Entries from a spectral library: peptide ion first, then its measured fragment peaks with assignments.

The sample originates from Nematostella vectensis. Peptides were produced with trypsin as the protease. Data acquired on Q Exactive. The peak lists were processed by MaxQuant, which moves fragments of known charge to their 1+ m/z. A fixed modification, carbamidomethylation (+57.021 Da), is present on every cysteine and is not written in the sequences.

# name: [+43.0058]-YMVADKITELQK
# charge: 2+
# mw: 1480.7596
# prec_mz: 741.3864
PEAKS
	'104.053','26' imm(M)
	'110.072','42'
	'120.081','69'
	'129.102','72' y1-H2O
	'130.087','33' y1-NH3
	'136.076','95' imm(Y)
	'147.113','55' y1
	'175.119','83'
	'179.082','37' a1
	'186.088','18'
	'187.144','39'
	'201.122','20'
	'207.076','84' b1
	'215.138','22'
	'246.125','18'
	'251.149','25'
	'258.145','24' y2-NH3
	'274.119','39'
	'275.173','16' y2
	'278.114','26'
	'295.112','21'
	'338.117','100' b2
	'341.181','66'
	'357.157','19'
	'361.151','65'
	'380.165','21'
	'388.257','16' y3
	'437.184','28' b3
	'454.267','43'
	'455.191','18'
	'473.200','41'
	'518.310','30'
	'618.345','19' y5
	'632.356','30'
	'644.392','48'
	'653.373','86'
	'731.432','33' y6
	'733.368','25'
	'745.435','22'
	'769.409','46'
	'781.432','17'
	'782.433','17'
	'859.521','17' y7
	'892.509','23'
	'974.554','36' y8
	'982.521','29'
	'983.539','15'
	'987.556','21'
	'988.557','46'
	'1007.524','29'
	'1008.562','17'
	'1010.638','48'
	'1045.587','76' y9
	'1100.647','18'
	'1144.644','19'
	'1144.661','37' y10
	'1202.688','16'
	'1207.641','27'
	'1266.675','44'
	'1275.692','47' y11
	'1365.760','31'
	'1382.820','33'
	'1438.757','85'
	'1463.752','42'
END
Reliability: 90%

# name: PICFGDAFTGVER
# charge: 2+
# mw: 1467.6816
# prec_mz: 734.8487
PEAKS
	'104.053','3'
	'110.071','4'
	'120.081','30' imm(F)
	'127.087','4'
	'129.102','15'
	'130.086','4'
	'131.118','3'
	'133.043','12' imm(C(cam))
	'136.076','17'
	'142.122','4'
	'147.113','6'
	'155.082','4'
	'159.092','11'
	'175.119','13' y1
	'183.149','99' a2
	'186.089','4'
	'187.144','18'
	'197.128','8'
	'207.113','7'
	'211.144','39' b2
	'215.139','12'
	'228.134','5'
	'233.164','5'
	'235.107','3'
	'240.134','4'
	'244.093','4' GDA internal
	'249.123','5' FT internal
	'258.142','7'
	'274.123','7' IC internal
	'275.171','8'
	'276.134','9'
	'277.119','5'
	'280.112','19' CF-CO internal
	'280.165','5'
	'286.176','5'
	'308.106','6' CF internal
	'310.211','6'
	'336.117','3'
	'343.179','5' a3
	'371.175','42' b3
	'460.249','4' y4
	'461.238','5'
	'480.153','5' CFGD internal
	'490.251','4' a4
	'518.237','3' b4
	'522.227','7'
	'532.274','11'
	'561.299','11' y5
	'661.252','4'
	'663.316','11'
	'708.368','14' y6
	'779.404','40' y7
	'793.415','4'
	'894.428','14' y8
	'908.446','7'
	'933.434','3' y9-H2O
	'951.451','53' y9
	'960.375','8'
	'1007.510','4'
	'1098.521','53' y10
	'1241.527','8' y11-NH3
	'1258.552','100' y11
	'1371.624','5' y12
	'1468.690','38' parent
END
Reliability: 99%

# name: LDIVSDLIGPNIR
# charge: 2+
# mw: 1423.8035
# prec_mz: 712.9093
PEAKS
	'101.071','9'
	'110.071','19'
	'115.087','10'
	'120.081','98'
	'129.102','26'
	'130.065','7'
	'130.086','9'
	'133.043','7'
	'136.076','100'
	'147.113','15'
	'153.066','7'
	'159.092','14'
	'175.119','14' y1
	'183.112','7'
	'185.165','10'
	'191.081','9'
	'201.123','11' a2
	'213.160','7'
	'217.098','17'
	'226.083','7'
	'226.118','21'
	'228.134','9'
	'229.118','26' b2
	'233.128','16'
	'233.164','10'
	'234.123','12'
	'243.109','13'
	'244.075','7'
	'245.093','13'
	'262.118','63'
	'284.171','18'
	'288.134','8'
	'290.150','12'
	'316.150','7' SDL internal
	'336.138','7'
	'342.202','45' b3
	'364.165','7'
	'375.202','7'
	'380.119','7'
	'383.228','7'
	'409.186','15'
	'454.269','15'
	'499.298','26' y4
	'544.330','8'
	'556.320','96' y5
	'567.350','10'
	'643.331','8' b6
	'669.405','43' y6
	'707.385','11'
	'716.330','8'
	'778.425','18'
	'782.487','27' y7
	'791.315','7'
	'826.536','18'
	'897.514','20' y8
	'939.620','9'
	'941.486','26'
	'984.547','86' y9
	'1020.486','7'
	'1033.441','12'
	'1083.618','32' y10
	'1138.500','9'
	'1201.603','31'
	'1654.756','20'
END
Reliability: 99%

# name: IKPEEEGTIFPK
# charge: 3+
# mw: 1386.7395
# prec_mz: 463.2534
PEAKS
	'102.055','15' imm(E)
	'104.053','12'
	'110.072','48'
	'115.087','3'
	'120.081','26' imm(F)
	'127.087','4'
	'129.102','100' y1-H2O
	'130.086','12' y1-NH3
	'133.043','5'
	'136.076','19'
	'143.118','6'
	'147.113','22' y1
	'155.081','4'
	'157.097','4'
	'159.092','17'
	'171.113','5'
	'175.119','15'
	'183.149','5'
	'187.144','6'
	'199.107','10'
	'201.123','4'
	'203.121','4'
	'226.154','14' y2-H2O
	'227.102','15'
	'236.647','4'
	'242.186','5' b2
	'244.166','56' y2
	'254.150','4'
	'261.156','11'
	'296.105','8'
	'296.152','6'
	'324.142','10'
	'356.145','14' PEE internal
	'376.186','7'
	'383.192','5' b7-H2O 2+
	'391.234','24' y3
	'414.744','12'
	'472.288','22'
	'484.239','4' KPEE internal
	'485.186','5' PEEE internal
	'488.317','4'
	'502.252','4'
	'504.320','9' y4
	'512.236','6'
	'527.203','4'
	'531.323','4'
	'602.351','7'
	'603.345','12'
	'618.345','4'
	'628.831','4' y11-H2O 2+
	'662.389','16' y6
	'753.397','16'
	'788.426','10'
	'791.428','3' y7
	'852.468','12'
	'891.411','6'
	'902.456','4' y8-H2O
	'1031.497','5' y9-H2O
	'1101.599','9'
	'1128.556','11' y10-H2O
	'1146.566','8' y10
	'1214.685','18'
	'1274.665','12' y11
	'1323.668','4'
END
Reliability: 99%